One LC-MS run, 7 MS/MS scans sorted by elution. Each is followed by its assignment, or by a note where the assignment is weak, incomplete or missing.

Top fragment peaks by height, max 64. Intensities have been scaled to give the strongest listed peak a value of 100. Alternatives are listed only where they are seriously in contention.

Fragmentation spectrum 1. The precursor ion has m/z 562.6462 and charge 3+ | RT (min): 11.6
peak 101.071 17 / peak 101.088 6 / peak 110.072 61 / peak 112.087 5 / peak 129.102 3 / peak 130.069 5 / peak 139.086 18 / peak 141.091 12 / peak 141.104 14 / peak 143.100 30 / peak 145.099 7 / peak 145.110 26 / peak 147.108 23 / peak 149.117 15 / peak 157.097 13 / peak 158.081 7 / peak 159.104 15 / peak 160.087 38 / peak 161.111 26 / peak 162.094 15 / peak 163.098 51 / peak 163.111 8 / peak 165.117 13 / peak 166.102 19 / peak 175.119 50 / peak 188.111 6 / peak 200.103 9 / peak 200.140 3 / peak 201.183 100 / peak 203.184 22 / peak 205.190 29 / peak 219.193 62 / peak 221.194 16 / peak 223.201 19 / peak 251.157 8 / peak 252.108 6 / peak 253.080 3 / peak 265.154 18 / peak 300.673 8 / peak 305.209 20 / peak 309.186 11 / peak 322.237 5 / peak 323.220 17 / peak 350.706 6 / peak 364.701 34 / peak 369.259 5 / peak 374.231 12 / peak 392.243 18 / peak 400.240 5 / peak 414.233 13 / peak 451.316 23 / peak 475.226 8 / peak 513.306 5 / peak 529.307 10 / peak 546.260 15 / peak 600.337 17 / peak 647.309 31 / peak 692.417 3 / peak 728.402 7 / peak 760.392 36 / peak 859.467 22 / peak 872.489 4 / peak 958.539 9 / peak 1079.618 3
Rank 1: [iTRAQ8plex]-SHAQVVLTAGNER - 0.99
Mods: an iTRAQ 8-plex tag on the N-terminus
Bond coverage: 10 of 12
Protein match: Fascin (A0A3Q1GQQ5)
Residues: 259-271
Measured neutral mass: 1684.917 Da
Peak identities: 175.119 [y1+]; 475.226 [y4+]; 546.260 [y5+]; 647.309 [y6+]; 760.392 [y7+]; 859.467 [y8+]; 958.539 [y9+]; 392.243 [b1+]; 529.307 [b2+]; 265.154 [b2++]; 600.337 [b3+]; 300.673 [b3++]; 728.402 [b4+]; 364.701 [b4++]; 414.233 [b5++]; 101.071 [imm Q]; 110.072 [imm H]; 112.087 [imm R-NH3]

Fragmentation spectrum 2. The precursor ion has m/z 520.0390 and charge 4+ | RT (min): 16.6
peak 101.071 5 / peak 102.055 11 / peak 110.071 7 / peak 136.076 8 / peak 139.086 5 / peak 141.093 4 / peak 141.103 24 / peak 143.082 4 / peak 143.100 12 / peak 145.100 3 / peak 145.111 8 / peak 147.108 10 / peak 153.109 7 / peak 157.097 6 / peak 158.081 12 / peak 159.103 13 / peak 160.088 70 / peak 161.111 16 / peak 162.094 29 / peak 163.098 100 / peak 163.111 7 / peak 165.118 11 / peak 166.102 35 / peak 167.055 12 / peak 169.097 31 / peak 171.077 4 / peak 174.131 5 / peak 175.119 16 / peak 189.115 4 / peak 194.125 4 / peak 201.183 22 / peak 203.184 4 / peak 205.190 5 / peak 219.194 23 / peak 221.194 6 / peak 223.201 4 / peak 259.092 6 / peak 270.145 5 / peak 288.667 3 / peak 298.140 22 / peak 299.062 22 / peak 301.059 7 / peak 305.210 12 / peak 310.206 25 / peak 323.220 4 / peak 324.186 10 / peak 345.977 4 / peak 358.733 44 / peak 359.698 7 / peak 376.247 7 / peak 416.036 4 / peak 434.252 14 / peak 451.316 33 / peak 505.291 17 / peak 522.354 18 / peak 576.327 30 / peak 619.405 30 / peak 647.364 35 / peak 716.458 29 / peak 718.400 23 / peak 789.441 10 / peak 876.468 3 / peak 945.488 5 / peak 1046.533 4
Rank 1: [iTRAQ8plex]-EAAAAASSTPAEPPAK[iTRAQ8plex] - 0.99
Mods: an iTRAQ 8-plex tag on the N-terminus and an iTRAQ 8-plex tag on K16
Bond coverage: 11 of 15
Protein match: Brain abundant membrane attached signal protein 1 (A0A3Q1H150)
Residues: 176-191
Measured neutral mass: 2076.127 Da
Peak identities: 451.316 [y1+]; 522.354 [y2+]; 619.405 [y3+]; 310.206 [y3++]; 716.458 [y4+]; 358.733 [y4++]; 434.252 [b1+]; 505.291 [b2+]; 576.327 [b3+]; 647.364 [b4+]; 718.400 [b5+]; 789.441 [b6+]; 876.468 [b7+]; 945.488 [b8-H2O+]; 1046.533 [b9-H2O+]; 270.145 [TPA internal]; 298.140 [PAE internal]; 102.055 [imm E]; 305.210 [whole tag]

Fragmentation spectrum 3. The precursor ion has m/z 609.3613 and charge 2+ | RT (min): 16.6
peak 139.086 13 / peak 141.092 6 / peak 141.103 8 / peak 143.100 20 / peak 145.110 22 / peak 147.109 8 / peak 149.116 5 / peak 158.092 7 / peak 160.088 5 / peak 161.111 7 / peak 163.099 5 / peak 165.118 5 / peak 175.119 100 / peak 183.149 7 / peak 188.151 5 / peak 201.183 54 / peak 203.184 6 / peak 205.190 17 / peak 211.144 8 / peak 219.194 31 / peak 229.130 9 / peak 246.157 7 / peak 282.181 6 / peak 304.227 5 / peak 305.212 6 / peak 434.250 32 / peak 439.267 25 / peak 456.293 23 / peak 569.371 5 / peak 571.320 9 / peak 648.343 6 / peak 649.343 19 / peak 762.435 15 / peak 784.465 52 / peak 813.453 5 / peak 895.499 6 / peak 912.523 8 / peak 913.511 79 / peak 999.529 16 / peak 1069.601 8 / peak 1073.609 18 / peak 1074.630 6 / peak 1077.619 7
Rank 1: [iTRAQ8plex]-EGGTIPIAR - 0.99
Mods: an iTRAQ 8-plex tag on the N-terminus
Bond coverage: 5 of 8
Protein match: Carnosine dipeptidase 1 (A0A3Q1G7V7)
Residues: 430-438
Measured neutral mass: 1216.708 Da
Peak identities: 175.119 [y1+]; 246.157 [y2+]; 456.293 [y4+]; 569.371 [y5+]; 784.465 [y8+]; 434.250 [b1+]; 649.343 [b4+]; 762.435 [b5+]; 158.092 [y1-NH3+]; 229.130 [y2-NH3+]; 439.267 [y4-NH3+]; 183.149 [IP-CO internal]; 211.144 [IP internal]; 282.181 [PIA internal]; 305.212 [whole tag]

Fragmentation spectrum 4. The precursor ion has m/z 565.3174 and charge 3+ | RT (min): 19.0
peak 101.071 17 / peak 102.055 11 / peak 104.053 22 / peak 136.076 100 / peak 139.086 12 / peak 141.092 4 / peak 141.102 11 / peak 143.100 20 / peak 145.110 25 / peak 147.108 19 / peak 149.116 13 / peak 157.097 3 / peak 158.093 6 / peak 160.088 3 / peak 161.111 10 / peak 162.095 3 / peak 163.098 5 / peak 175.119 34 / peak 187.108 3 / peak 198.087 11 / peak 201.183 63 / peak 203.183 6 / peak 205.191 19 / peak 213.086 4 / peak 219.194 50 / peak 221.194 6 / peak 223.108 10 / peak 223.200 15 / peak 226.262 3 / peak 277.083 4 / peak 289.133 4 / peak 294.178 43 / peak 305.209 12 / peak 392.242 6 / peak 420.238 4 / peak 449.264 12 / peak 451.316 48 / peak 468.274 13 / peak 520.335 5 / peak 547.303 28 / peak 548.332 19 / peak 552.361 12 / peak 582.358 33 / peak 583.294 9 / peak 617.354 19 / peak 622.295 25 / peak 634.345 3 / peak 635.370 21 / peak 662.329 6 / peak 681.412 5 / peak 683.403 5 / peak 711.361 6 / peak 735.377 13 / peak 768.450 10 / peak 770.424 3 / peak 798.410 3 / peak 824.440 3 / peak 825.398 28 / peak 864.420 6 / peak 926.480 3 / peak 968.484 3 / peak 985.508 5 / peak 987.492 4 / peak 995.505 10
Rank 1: [iTRAQ8plex]-SGVSYQSVMK[iTRAQ8plex] - 0.99
Mods: an iTRAQ 8-plex tag on the N-terminus and an iTRAQ 8-plex tag on K10
Bond coverage: 7 of 9
Measured neutral mass: 1692.930 Da
Peak identities: 451.316 [y1+]; 582.358 [y2+]; 768.450 [y4+]; 392.242 [b1+]; 449.264 [b2+]; 548.332 [b3+]; 635.370 [b4+]; 926.480 [b6+]; 617.354 [b4-H2O+]; 995.505 [b7-H2O+]; 520.335 [a3+]; 101.071 [imm Q]; 104.053 [imm M]; 136.076 [imm Y]; 305.209 [whole tag]
Looks chimeric with: [iTRAQ8plex]-SDDIEM[Oxidation]MTK[iTRAQ8plex] [z=3] - 552.361 [y2+]; 622.295 [b3+]; 683.403 [y3+]; 735.377 [b4+]; 864.420 [b5+]

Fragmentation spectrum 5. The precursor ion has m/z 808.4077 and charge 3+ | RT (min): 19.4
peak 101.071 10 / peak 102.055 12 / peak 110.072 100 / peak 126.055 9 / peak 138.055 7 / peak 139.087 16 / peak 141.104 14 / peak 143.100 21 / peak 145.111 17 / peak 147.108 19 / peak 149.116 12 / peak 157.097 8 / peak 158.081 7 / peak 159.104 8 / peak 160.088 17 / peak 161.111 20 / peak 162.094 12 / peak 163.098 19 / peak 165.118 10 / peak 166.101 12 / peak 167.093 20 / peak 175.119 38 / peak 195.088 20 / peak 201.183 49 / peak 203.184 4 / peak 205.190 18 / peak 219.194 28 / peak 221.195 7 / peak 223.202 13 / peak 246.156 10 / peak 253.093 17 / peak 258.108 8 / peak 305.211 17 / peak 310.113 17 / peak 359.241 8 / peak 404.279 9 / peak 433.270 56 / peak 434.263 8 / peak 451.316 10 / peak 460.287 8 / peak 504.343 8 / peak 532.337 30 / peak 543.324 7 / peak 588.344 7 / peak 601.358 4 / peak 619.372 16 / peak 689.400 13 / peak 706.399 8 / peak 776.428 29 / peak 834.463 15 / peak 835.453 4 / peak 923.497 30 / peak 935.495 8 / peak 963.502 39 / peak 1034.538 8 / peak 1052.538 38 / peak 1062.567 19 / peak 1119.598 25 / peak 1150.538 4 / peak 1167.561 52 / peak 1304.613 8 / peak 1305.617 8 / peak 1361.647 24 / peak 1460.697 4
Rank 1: [iTRAQ8plex]-QVSSQEVGHDEFSTQTLAR - 0.99
Mods: an iTRAQ 8-plex tag on the N-terminus
Bond coverage: 18 of 18
Measured neutral mass: 2422.201 Da
Peak identities: 175.119 [y1+]; 246.156 [y2+]; 359.241 [y3+]; 460.287 [y4+]; 588.344 [y5+]; 689.400 [y6+]; 776.428 [y7+]; 923.497 [y8+]; 1052.538 [y9+]; 1167.561 [y10+]; 1304.613 [y11+]; 1361.647 [y12+]; 1460.697 [y13+]; 433.270 [b1+]; 532.337 [b2+]; 619.372 [b3+]; 706.399 [b4+]; 834.463 [b5+]; 963.502 [b6+]; 1062.567 [b7+]; 1119.598 [b8+]; 1034.538 [y9-H2O+]; 1150.538 [y10-NH3+]; 601.358 [b3-H2O+]; 504.343 [a2+]; 157.097 [VG internal]; 167.093 [GH-CO internal]; 195.088 [GH internal]; 253.093 [HD internal]; 258.108 [QE internal]; 310.113 [GHD internal]; 101.071 [imm Q]; 102.055 [imm E]; 110.072 [imm H]; 305.211 [whole tag]; 1305.617 [y11+ isotope]

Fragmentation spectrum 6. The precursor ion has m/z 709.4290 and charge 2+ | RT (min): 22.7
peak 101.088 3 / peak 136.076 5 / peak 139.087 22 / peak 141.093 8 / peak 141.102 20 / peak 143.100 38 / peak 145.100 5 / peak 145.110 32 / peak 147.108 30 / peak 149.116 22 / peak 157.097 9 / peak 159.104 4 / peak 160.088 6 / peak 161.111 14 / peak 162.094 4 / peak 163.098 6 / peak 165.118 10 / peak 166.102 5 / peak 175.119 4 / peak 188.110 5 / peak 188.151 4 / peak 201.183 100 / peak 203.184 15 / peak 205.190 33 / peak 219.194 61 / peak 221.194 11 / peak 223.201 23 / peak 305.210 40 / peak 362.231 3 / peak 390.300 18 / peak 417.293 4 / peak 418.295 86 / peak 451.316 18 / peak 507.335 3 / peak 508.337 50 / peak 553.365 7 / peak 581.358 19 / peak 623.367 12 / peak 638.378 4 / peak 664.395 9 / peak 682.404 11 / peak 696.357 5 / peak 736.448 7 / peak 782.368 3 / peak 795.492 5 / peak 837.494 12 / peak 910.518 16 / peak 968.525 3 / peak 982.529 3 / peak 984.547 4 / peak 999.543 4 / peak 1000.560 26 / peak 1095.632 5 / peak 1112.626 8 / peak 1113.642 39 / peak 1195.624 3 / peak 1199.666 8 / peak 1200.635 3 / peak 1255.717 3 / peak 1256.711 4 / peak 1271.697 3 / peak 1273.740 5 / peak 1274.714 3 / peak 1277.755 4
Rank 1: [iTRAQ8plex]-IYTLDGK[iTRAQ8plex] - 0.70; alternatively [iTRAQ8plex]-LYTLDGK[iTRAQ8plex] - 0.30
The sequence fits with Ile and with Leu.
Measured neutral mass: 1416.843 Da
Peak identities, assuming the first: 451.316 [y1+]; 508.337 [y2+]; 623.367 [y3+]; 736.448 [y4+]; 837.494 [y5+]; 1000.560 [y6+]; 418.295 [b1+]; 581.358 [b2+]; 682.404 [b3+]; 795.492 [b4+]; 910.518 [b5+]; 664.395 [b3-H2O+]; 390.300 [a1+]; 553.365 [a2+]; 136.076 [imm Y]; 305.210 [whole tag]

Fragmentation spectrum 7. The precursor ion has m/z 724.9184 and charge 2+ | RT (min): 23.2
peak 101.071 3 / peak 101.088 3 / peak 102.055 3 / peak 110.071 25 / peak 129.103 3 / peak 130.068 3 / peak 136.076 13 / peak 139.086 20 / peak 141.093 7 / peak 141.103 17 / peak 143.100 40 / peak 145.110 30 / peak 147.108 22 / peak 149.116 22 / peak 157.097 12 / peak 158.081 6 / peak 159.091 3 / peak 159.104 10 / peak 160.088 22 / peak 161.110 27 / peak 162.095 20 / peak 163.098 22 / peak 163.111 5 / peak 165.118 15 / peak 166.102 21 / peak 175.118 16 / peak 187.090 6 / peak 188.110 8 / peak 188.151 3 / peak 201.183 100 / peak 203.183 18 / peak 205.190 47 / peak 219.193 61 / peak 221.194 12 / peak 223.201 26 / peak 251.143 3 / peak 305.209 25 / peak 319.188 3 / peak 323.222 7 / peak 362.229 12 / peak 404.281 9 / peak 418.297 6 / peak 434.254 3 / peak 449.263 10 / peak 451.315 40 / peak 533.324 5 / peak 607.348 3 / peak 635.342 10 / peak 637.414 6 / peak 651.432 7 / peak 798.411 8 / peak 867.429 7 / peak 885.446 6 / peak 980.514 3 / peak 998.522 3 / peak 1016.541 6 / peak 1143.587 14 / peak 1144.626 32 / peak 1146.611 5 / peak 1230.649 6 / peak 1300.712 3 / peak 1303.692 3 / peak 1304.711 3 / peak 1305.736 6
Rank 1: [iTRAQ8plex]-GSWYSLK[iTRAQ8plex] - 0.90
Mods: an iTRAQ 8-plex tag on the N-terminus and an iTRAQ 8-plex tag on K7
Bond coverage: 6 of 6
Measured neutral mass: 1447.822 Da
Peak identities: 451.315 [y1+]; 651.432 [y3+]; 362.229 [b1+]; 449.263 [b2+]; 635.342 [b3+]; 798.411 [b4+]; 885.446 [b5+]; 998.522 [b6+]; 867.429 [b5-H2O+]; 980.514 [b6-H2O+]; 607.348 [a3+]; 136.076 [imm Y]; 159.091 [imm W]; 305.209 [whole tag]

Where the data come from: Organism: Acanthochromis polyacanthus. Conditions of this sample: material: whole brain; time: juvenile, 5 weeks old; extract: protein, tryptic peptides, SCX fractionated; mixed channels: control and elevated CO2 (short-term, long-term, inter-generational) for sensitive and tolerant parental phenotypes. Cleaved with trypsin. Tandem mass spectra were obtained on Q Exactive HF.